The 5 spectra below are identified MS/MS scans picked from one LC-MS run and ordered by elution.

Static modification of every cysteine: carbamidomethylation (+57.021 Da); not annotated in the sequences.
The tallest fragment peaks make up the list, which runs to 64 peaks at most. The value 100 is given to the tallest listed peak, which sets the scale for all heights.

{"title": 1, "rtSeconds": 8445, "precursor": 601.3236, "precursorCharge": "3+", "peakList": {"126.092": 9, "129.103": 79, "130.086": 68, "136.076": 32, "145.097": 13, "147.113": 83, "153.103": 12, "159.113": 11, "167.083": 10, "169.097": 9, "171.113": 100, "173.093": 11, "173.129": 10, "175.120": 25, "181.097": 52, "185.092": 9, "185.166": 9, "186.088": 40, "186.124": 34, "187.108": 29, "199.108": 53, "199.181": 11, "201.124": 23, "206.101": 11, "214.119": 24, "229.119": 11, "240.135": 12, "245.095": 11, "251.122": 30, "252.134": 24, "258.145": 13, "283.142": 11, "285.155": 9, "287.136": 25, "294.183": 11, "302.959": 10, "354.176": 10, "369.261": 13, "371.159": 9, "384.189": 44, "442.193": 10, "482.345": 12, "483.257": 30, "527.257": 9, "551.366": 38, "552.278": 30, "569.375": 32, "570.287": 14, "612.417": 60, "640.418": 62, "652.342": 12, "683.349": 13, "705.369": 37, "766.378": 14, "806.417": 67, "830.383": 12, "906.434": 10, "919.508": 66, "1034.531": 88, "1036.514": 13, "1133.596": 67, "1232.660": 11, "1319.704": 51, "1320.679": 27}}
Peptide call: PTANVSVVDLTCRLEK (confidence 0.99)
Calculated mass: 1800.9404 Da
Explained intensity: 68%
Peaks accounted for: 129.103 y1-H2O, 130.086 y1-NH3, 145.097 int TA-CO, 147.113 y1, 159.113 int VS-CO, 169.097 int VS-H2O, 171.113 a2, 173.093 int TA, 181.097 b2-H2O, 186.088 int AN, 186.124 int NV-CO, 187.108 int VS, 199.108 b2, 201.124 int DL-CO, 214.119 int NV, 229.119 int DL, 252.134 b3-H2O, 258.145 y2-H2O, 285.155 int ANV, 287.136 int TAN, 384.189 b4, 483.257 b5, 552.278 b6-H2O, 570.287 b6, 652.342 b7-NH3, 705.369 y5, 806.417 y6, 919.508 y7, 1034.531 y8, 1133.596 y9, 1232.660 y10, 1319.704 y11

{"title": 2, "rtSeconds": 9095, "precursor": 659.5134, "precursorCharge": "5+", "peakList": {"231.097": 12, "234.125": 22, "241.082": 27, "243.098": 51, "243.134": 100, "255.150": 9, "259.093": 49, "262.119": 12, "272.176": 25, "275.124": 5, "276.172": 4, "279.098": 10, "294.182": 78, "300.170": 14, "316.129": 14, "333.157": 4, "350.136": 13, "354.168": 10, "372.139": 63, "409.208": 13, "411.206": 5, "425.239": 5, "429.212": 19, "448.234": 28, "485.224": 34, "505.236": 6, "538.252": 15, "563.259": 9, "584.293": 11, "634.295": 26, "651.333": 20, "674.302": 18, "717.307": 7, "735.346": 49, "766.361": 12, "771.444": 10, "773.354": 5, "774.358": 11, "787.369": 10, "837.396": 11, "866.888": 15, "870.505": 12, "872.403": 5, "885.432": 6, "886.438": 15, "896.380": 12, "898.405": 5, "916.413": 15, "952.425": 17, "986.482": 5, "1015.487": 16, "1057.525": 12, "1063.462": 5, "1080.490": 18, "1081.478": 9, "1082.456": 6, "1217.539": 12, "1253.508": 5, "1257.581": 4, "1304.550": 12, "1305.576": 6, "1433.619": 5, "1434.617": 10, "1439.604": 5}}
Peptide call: KETM[Oxidation]EKAVEEKIEWLESHQDADIEDFK (confidence 0.90)
Calculated mass: 3292.5446 Da
Explained intensity: 24%
Peaks accounted for: 276.172 y2-H2O, 294.182 y2, 409.208 y3, 429.212 int IEW, 538.252 y4, 651.333 y5, 717.307 y12 2+, 766.361 y6, 837.396 y7, 866.888 y14 2+, 952.425 y8, 986.482 b16-H2O 2+, 1063.462 y9-NH3, 1080.490 y9, 1217.539 y10, 1257.581 y21-NH3 2+, 1433.619 y12

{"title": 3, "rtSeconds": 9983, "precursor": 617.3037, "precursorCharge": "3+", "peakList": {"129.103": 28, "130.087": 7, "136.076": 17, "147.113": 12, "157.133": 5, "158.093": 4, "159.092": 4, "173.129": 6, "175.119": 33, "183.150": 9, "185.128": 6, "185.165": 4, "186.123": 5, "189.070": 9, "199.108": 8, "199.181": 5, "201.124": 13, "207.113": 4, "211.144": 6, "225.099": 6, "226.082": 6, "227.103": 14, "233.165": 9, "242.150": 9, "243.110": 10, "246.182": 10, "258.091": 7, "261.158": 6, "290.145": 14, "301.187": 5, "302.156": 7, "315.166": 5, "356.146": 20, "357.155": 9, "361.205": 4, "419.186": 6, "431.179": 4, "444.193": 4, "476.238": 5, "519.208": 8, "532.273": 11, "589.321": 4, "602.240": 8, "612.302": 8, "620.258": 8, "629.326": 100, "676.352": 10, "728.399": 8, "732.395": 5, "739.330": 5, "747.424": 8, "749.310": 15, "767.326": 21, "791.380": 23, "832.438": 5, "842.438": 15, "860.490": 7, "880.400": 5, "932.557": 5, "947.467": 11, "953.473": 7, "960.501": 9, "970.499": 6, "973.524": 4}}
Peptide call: PEEYTFIQNVPLEDR (confidence 0.99)
Calculated mass: 1848.8894 Da
Explained intensity: 60%
Peaks accounted for: 136.076 immonium Y, 158.093 y1-NH3, 175.119 y1, 183.150 int PL-CO, 199.108 a2, 211.144 int PL, 227.103 b2, 233.165 int FI-CO, 242.150 int IQ, 243.110 int QN, 261.158 int FI, 290.145 y2, 315.166 y5 2+, 356.146 b3, 419.186 y3, 519.208 b4, 532.273 y4, 602.240 b5-H2O, 612.302 y5-NH3, 620.258 b5, 629.326 y5, 728.399 y6, 739.330 a6, 749.310 b6-H2O, 767.326 b6, 842.438 y7, 880.400 b7, 953.473 y8-NH3, 970.499 y8

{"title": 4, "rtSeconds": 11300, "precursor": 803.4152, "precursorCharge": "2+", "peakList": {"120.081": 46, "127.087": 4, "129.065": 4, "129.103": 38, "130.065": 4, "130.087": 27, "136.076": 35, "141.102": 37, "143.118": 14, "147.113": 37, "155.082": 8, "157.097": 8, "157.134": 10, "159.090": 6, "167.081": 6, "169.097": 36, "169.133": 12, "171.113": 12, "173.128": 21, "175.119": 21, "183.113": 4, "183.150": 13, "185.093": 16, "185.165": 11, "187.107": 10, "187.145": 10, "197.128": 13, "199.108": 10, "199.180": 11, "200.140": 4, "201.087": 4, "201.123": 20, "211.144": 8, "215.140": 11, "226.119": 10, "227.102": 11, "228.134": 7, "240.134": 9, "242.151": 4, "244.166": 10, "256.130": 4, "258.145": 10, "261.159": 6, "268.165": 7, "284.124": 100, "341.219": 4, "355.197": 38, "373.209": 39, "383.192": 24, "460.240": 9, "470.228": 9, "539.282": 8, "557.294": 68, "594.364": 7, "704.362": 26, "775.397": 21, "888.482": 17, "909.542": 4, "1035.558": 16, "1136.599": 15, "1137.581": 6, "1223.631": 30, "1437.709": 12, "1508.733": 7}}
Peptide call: PADVSTFLAFPSPEK (confidence 0.99)
Calculated mass: 1604.8086 Da
Explained intensity: 67%
Peaks accounted for: 120.081 immonium F, 129.103 y1-H2O, 130.087 y1-NH3, 141.102 a2, 147.113 y1, 157.097 int PS-CO, 167.081 int PS-H2O, 169.097 b2, 185.093 int PS, 187.107 int VS, 199.108 int PE-CO, 227.102 int PE, 256.130 a3, 258.145 y2-H2O, 261.159 int FL, 284.124 b3, 355.197 y3-H2O, 373.209 y3, 383.192 b4, 460.240 y4, 470.228 b5, 539.282 y5-H2O, 557.294 y5, 704.362 y6, 775.397 y7, 888.482 y8, 1035.558 y9, 1136.599 y10, 1223.631 y11

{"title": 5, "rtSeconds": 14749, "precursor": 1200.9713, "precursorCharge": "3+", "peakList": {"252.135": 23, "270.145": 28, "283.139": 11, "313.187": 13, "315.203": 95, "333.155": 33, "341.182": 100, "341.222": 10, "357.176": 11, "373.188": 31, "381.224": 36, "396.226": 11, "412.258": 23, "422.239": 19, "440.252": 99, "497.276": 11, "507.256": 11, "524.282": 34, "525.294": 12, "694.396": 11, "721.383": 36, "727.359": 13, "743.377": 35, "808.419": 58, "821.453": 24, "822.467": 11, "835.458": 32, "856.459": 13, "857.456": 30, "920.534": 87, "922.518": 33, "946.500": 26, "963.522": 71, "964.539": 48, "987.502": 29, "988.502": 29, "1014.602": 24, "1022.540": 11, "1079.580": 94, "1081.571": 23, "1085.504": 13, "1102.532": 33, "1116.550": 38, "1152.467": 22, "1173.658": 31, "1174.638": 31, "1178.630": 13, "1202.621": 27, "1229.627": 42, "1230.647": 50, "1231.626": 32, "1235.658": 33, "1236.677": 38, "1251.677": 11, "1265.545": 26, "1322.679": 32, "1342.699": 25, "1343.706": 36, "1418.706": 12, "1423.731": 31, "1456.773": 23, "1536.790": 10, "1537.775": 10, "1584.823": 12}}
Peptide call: PTAAVPANLGAPIGSGLSDLFDLTSGVGTLSGSYVAPK (confidence 0.90)
Calculated mass: 3599.8723 Da
Explained intensity: 45%
Peaks accounted for: 252.135 b3-H2O, 270.145 b3, 283.139 int PAN, 313.187 a4, 315.203 y3, 341.182 b4, 396.226 int PANL, 422.239 b5-H2O, 440.252 b5, 524.282 int PANLGA, 721.383 y7, 808.419 y8, 835.458 b9, 946.500 b11-NH3, 963.522 b11, 1022.540 y10, 1079.580 y11, 1173.658 b13, 1178.630 y12, 1235.658 y13, 1322.679 y14, 1423.731 y15

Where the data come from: The sample was taken from Homo sapiens. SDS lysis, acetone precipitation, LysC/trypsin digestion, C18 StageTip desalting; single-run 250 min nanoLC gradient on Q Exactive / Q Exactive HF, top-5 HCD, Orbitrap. Recorded for this sample: material: cell line; strain: HEYA8. Tandem mass spectra were obtained by HCD.